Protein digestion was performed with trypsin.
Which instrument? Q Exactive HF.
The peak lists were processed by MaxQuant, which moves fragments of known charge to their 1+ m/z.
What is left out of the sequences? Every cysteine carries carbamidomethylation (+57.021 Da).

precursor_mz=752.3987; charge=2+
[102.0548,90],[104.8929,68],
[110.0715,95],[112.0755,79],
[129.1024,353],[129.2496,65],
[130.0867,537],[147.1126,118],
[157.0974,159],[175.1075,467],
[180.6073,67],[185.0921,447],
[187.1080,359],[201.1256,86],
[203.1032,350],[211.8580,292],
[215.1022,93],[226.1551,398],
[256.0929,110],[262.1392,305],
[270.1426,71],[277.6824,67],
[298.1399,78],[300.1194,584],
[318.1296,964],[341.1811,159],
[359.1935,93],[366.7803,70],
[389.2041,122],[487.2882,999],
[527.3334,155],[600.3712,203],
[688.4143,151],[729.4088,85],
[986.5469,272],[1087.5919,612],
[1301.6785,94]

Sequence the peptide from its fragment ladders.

A neutral mass of 1502.783 Da follows from the precursor at m/z 752.3987 with charge 2+.

y series, read from the C-terminus, beginning at water plus a proton (19.018):
y1 147.1126: +128.0948 = K
y2 262.1392: +115.0266 = D
y4 487.2882: +225.1490 = possibly K + P (order not shown)
y5 600.3712: +113.0830 = L/I
y6 729.4088: +129.0376 = E
y(n) 986.5469: +257.1381 = possibly E + K, or R + T (order not shown)
y(n) 1087.5919: +101.0450 = T
y(n) 1301.6785: +214.0866 = possibly D + V (order not shown)
Delta (MH+ - last y): 202.11 = perhaps T + T

From the N-terminus, the b series, with one proton (1.007) as its origin:
b2 203.1032: +202.0959 = possibly A + M, or T + T (order not shown)
b3 318.1296: +115.0264 = D

The complement of y 1087.5919 lies 99.08 from b 318.1296: V

So far the sequence reads <gap 202.0959>DVT<gap 257.1381>EL<gap 225.1490>DK, with masses in place of the unread parts. Any L could be I.

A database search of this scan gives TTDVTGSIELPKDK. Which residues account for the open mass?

The gap of 202.0959 is TT, calculated 202.095.
The gap of 257.1381 is GSI, calculated 257.138.
The gap of 225.1490 is PK, calculated 225.148.
The peptide's calculated mass is 1502.783 Da.

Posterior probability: 0.99
Identified fragments:
147.1126  y1
262.1392  y2
487.2882  y4
600.3712  y5
729.4088  y6
986.5469  y9
1087.5919  y10
1301.6785  y12
203.1032  b2
318.1296  b3
129.1024  y1-H2O
130.0867  y1-NH3
185.0921  b2-H2O
300.1194  b3-H2O
175.1075  a2
187.1080  DV-CO internal
215.1022  DV internal
226.1551  PK internal
341.1811  PKD internal
359.1935  TGSI internal
102.0548  immonium E